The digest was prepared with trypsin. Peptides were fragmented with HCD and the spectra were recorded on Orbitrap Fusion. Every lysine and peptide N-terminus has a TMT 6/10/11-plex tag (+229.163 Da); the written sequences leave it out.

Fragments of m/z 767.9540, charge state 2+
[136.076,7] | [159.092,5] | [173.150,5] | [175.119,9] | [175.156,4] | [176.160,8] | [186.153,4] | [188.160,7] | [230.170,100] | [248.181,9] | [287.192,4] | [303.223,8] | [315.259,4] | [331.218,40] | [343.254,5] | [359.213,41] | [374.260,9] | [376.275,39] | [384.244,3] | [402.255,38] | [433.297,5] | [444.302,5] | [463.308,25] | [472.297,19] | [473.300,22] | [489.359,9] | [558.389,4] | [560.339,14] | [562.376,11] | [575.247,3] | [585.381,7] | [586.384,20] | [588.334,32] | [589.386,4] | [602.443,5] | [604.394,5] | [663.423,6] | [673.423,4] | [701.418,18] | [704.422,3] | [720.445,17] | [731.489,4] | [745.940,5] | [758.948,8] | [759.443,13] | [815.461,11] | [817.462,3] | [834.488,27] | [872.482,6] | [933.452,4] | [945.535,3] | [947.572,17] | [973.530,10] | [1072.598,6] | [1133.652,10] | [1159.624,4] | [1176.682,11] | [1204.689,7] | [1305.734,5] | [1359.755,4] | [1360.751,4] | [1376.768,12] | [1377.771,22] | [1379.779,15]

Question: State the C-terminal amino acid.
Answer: Lysine [K].

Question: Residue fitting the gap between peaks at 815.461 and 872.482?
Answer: Between the peaks lies a gap of 57.021, matching glycine (G), for which the residue mass is 57.021.

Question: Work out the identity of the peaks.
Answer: 159.092 is imm W; 230.170 is cleaved tag; 303.223 is a1; 331.218 is b1; 374.260 is a2; 376.275 is y1; 384.244 is b2-H2O; 402.255 is b2; 463.308 is y2; 560.339 is a3; 562.376 is y3; 588.334 is b3; 663.423 is y4; 673.423 is a4; 701.418 is b4; 720.445 is y5; 758.948 is precursor-H2O^2; 759.443 is precursor-NH3^2; 815.461 is b5; 817.462 is y6-NH3; 834.488 is y6; 872.482 is b6; 945.535 is a7; 947.572 is y7; 973.530 is b7; 1072.598 is b8; 1133.652 is y8; 1159.624 is b9; 1204.689 is y9

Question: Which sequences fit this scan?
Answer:
1) TAWLNGTVSK (confident)

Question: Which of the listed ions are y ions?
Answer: y1, y2, y3, y4, y5, y6, y7, y8 and y9.

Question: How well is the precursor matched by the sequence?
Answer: Calc. m/z 767.9533, error +0.9 ppm.

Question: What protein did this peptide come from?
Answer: Peptide-N(4)-(N-acetyl-beta-glucosaminyl)asparagine amidase (Pngl, Q7KRR5), residues 116 to 125.